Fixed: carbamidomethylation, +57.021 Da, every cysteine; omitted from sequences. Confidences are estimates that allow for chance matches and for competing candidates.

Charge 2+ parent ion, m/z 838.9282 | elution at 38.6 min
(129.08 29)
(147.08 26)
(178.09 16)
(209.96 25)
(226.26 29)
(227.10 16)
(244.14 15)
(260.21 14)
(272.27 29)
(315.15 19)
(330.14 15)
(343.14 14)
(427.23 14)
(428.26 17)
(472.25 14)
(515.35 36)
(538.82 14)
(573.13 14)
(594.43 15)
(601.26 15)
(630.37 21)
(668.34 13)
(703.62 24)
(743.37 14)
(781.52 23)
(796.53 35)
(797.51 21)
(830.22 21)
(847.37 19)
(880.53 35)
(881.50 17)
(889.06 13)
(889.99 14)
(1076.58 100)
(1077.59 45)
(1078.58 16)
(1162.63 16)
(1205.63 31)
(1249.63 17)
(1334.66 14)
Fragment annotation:
147.08  y1+
260.21  y2+
428.26  y4+
515.35  y5+
630.37  y6+
743.37  y7+
880.53  y8+
1076.58  y10+
538.82  y10++
1205.63  y11+
1334.66  y12+
668.34  y12++
703.62  y13++
781.52  y15++
272.27  b3+
343.14  b4+
472.25  b5+
601.26  b6+
1162.63  b11+
1249.63  b12+
129.08  y1-H2O+
594.43  y11-H2O++
244.14  a3+
315.15  a4+
830.22  precursor-H2O++
881.50  y8+ M+1
1077.59  y10+ M+1
Best candidate: N(deam)GVAQ(deam)EPVHLDSPAIK
Confidence: 98%
Mods: deamidation on N1 and deamidation on Q5
Formula: C73H117N19O26
Mass error: +0.1 ppm
Bonds covered: 12 of 15
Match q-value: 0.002
Protein's organism: Homo sapiens
Precursor neutral mass: 1675.842 Da

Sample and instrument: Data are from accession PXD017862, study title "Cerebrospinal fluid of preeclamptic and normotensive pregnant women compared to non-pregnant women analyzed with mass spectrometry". The sample was obtained from Homo sapiens. The sample: material: cerebrospinal fluid. Enzyme: trypsin. The measurements used Orbitrap Fusion Lumos as the mass spectrometer and HCD for fragmentation. The fragment scans are low resolution (about ±0.5 m/z).